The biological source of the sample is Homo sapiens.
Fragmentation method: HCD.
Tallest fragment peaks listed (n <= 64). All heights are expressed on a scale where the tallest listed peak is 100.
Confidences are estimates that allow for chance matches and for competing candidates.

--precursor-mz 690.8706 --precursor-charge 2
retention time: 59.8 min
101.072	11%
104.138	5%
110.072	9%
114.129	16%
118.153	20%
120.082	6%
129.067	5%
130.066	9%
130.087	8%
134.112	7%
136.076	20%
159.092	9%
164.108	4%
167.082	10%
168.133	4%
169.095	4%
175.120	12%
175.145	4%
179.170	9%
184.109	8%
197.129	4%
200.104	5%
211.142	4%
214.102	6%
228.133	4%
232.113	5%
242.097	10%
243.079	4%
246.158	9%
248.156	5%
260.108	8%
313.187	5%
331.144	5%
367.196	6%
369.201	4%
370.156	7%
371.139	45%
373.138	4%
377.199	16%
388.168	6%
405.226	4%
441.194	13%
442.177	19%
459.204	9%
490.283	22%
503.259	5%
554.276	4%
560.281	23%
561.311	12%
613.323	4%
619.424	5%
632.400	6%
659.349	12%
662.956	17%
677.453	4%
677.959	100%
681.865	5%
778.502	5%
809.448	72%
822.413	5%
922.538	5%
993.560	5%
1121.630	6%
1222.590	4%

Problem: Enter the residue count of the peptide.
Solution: Its length is 12 residues.

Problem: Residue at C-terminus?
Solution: R, that is, arginine.

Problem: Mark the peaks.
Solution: 175.120 [y_1 +R] | 369.201 [y_3 +HG] | 613.323 [y_5 +ML] | 809.448 [y_7 +PV] | 405.226 [y_7 2+] | 922.538 [y_8 +I] | 993.560 [y_9 +A] | 1121.630 [y_10 +Q] | 561.311 [y_10 2+] | 260.108 [b_2 +QM] | 388.168 [b_3 +Q] | 459.204 [b_4 +A] | 242.097 [b_2-H2O] | 243.079 [b_2-NH3] | 370.156 [b_3-H2O] | 371.139 [b_3-NH3] | 441.194 [b_4-H2O] | 442.177 [b_4-NH3] | 554.276 [b_5-H2O] | 101.072 [a_1] | 232.113 [a_2] | 681.865 [prec-H2O 2+] | 313.187 [internal QAI] | 331.144 [internal MQA] | 110.072 [Imm-H]

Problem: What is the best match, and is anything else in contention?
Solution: QMQAIPVMLHGR
Confidence in the match: 99%
Alternative assignments: n/a

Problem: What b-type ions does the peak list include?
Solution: b2, b3 and b4.